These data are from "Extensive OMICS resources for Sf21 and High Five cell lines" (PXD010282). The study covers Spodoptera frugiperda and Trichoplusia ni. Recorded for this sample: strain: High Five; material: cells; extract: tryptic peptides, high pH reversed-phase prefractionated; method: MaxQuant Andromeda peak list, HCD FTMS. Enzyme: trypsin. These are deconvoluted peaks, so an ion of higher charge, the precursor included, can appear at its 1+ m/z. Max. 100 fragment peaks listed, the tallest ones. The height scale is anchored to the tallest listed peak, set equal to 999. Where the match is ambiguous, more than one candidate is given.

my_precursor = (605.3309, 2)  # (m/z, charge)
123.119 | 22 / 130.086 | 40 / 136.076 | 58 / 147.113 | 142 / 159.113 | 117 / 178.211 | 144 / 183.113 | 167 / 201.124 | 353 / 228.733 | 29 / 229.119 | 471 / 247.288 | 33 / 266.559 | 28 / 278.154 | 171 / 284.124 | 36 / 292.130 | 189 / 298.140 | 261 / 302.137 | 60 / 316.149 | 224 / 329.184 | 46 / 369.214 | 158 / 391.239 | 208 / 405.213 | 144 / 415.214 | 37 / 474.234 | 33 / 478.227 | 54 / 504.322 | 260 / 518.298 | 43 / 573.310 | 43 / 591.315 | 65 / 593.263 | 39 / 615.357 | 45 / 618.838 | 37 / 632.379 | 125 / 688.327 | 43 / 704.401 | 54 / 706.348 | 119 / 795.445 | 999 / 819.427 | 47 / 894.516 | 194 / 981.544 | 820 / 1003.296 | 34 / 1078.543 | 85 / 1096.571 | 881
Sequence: IDSVYQLLMK (confidence 0.99)
PTMs: none | Chemical formula: C55H92N12O16S | Precursor error: -0.2 ppm | Explained intensity: 84% | Backbone bonds with an ion: 9 of 9 | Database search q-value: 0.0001 | Protein match: Apoptosis inhibitor 5 (LOC113508414, A0A7E5X3L8) | Protein positions: 318-327 | Organism: Trichoplusia ni | Measured neutral mass: 1208.647 Da | Order not shown by the fragments: none
Annotated peaks:
- y1-NH3, 130.086
- immonium Y, 136.076
- y1, 147.113
- a2, 201.124
- b2, 229.119
- y2, 278.154
- int. DSV-H2O, 284.124
- int. YQ, 292.130
- b3-H2O, 298.140
- int. DSV, 302.137
- b3, 316.149
- y3, 391.239
- int. YQL, 405.213
- b4, 415.214
- int. SVYQ, 478.227
- y4, 504.322
- int. YQLL, 518.298
- y5-NH3, 615.357
- y5, 632.379
- b6-H2O, 688.327
- b6, 706.348
- y6, 795.445
- b7, 819.427
- y7, 894.516
- y8, 981.544
- y9, 1096.571